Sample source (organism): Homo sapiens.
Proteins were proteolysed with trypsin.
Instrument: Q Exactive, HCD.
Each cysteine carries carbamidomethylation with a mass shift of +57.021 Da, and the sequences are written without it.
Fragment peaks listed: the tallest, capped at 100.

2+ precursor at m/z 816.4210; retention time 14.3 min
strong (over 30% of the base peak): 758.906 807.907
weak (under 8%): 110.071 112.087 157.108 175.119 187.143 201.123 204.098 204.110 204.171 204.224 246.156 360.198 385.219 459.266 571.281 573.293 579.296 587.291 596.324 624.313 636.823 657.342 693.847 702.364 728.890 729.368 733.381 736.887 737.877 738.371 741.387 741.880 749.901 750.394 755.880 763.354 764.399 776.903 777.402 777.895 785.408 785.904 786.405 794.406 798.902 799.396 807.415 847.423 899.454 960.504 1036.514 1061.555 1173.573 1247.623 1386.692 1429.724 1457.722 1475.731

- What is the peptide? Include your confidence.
  DIRGETLNHHVNAR (confidence 0.99)

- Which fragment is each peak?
  758.906 = y13++ | 807.907 = p-NH3++ | 750.394 = y13-NH3++ | 1247.623 = y11 | 807.415 = p-H2O++ | 175.119 = y1 | 702.364 = y12++ | 1036.514 = b9 | 1061.555 = y9 | 385.219 = b3 | 693.847 = b12++ | 587.291 = b10++ | 596.324 = y5 | 733.381 = y6 | 636.823 = b11++ | 1457.722 = b13 | 110.071 = H immonium | 571.281 = b5 | 246.156 = y2 | 847.423 = y7 | 729.368 = b13++ | 360.198 = y3 | 899.454 = b8 | 459.266 = y4 | 579.296 = y5-NH3 | 749.901 = y13-H2O++ | 201.123 = a2 | 624.313 = y11++ | 960.504 = y8 | 112.087 = R-NH3 immonium | 1173.573 = b10 | 1429.724 = a13 | 1386.692 = b12 | 157.108 = y1-H2O | 785.408 = b7